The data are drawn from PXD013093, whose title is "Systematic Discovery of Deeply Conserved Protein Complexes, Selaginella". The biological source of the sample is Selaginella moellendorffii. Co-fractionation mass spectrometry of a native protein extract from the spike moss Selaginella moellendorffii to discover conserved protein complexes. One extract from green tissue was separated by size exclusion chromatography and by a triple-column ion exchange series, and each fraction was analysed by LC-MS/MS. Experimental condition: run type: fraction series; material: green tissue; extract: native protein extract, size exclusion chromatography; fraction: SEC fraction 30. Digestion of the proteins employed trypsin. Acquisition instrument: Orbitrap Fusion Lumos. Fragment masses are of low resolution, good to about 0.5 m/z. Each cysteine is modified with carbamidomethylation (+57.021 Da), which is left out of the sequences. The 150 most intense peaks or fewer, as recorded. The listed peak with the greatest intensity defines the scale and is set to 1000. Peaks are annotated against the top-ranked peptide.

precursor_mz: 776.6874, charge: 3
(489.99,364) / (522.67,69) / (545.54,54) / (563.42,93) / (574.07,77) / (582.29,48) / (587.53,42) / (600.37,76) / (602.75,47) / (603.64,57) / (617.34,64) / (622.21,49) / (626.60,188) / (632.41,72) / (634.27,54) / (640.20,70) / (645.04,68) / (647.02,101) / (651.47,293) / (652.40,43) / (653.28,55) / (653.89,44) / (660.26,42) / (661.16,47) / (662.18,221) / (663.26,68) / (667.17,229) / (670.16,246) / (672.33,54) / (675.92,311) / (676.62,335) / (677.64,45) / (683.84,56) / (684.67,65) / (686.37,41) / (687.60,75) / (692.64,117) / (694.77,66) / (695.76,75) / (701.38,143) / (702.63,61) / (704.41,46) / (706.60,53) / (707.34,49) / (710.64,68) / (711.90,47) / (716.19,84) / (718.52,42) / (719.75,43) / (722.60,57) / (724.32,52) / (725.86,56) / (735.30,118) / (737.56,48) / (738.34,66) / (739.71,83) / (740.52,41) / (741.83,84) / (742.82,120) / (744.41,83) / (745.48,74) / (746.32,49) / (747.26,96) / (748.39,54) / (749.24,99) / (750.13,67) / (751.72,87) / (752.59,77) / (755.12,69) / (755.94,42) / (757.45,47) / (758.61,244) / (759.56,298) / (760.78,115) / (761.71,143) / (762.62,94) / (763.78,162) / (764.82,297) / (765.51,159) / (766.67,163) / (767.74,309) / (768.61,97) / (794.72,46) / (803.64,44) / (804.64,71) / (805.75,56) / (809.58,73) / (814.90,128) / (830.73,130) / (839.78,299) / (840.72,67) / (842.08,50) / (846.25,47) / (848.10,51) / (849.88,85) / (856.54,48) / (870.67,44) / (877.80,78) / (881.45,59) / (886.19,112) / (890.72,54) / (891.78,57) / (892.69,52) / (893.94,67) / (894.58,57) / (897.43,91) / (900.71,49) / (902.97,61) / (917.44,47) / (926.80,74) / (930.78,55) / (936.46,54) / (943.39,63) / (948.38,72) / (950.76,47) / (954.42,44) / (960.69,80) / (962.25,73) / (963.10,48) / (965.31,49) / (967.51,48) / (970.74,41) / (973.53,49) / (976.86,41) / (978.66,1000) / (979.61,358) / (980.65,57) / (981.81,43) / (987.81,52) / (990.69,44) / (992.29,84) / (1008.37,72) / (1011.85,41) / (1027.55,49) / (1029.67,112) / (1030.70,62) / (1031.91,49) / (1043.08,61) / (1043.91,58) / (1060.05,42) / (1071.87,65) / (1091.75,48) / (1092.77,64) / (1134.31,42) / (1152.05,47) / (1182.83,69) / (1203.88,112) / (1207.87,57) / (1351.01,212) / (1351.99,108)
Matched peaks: [(489.99, "y8^2"), (563.42, "y9^2"), (651.47, "y5"), (652.40, "y5 M+1"), (667.17, "b13-18^2"), (675.92, "b13^2"), (701.38, "b6"), (742.82, "y13^2"), (830.73, "b16-18^2"), (839.78, "b16^2"), (881.45, "y7"), (978.66, "y8"), (979.61, "y8 M+1"), (1203.88, "b12")]
Best candidate: EHTYAVSGPFGGFPTEPDYEK
P(correct): 0.90
PTMs: none
Elemental formula: C107H146N24O35
Matched intensity: 25%
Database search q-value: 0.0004
Measured neutral mass: 2327.040 Da